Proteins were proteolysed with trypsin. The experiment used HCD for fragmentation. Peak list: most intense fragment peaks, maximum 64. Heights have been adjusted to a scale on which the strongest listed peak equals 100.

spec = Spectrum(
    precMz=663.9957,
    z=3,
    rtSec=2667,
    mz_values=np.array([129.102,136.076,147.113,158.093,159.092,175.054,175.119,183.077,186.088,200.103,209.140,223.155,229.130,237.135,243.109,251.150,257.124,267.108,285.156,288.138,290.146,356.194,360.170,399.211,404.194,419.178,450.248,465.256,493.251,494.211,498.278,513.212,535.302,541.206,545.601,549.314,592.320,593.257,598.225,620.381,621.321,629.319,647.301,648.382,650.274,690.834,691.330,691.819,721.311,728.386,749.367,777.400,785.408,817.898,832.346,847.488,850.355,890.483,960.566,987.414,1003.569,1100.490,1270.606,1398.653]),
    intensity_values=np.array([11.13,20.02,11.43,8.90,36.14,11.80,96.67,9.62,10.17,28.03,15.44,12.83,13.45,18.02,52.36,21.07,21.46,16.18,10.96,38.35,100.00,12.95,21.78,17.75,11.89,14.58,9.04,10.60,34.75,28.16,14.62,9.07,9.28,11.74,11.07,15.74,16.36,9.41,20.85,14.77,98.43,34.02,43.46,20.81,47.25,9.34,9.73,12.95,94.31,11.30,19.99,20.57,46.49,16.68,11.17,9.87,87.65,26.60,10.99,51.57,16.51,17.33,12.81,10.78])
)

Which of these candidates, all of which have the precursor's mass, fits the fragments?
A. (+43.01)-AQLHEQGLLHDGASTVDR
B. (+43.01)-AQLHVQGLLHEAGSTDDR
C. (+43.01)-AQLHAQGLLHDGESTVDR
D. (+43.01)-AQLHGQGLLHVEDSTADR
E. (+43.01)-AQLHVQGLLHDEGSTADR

B: (+43.01)-AQLHVQGLLHEAGSTDDR.

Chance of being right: 0.99
Peak labels:
ion	m/z
y1-NH3	158.093
y1	175.119
internal-QG	186.088
internal-HV-CO	209.140
internal-LH-CO	223.155
internal-HV	237.135
b2	243.109
internal-LH	251.150
internal-HE	267.108
internal-VQG	285.156
y2	290.146
b3	356.194
a4	465.256
b4	493.251
y9 2+	494.211
y15 3+	545.601
b5	592.320
y5	593.257
y6	650.274
y13-H2O 2+	690.834
y13-H2O 2+ iso1	691.330
y7	721.311
y14 2+	749.367
b7	777.400
y15 2+	817.898
y8-H2O	832.346
y8	850.355
b8	890.483
y9	987.414
b9	1003.569
y10	1100.490
y12	1270.606
y13	1398.653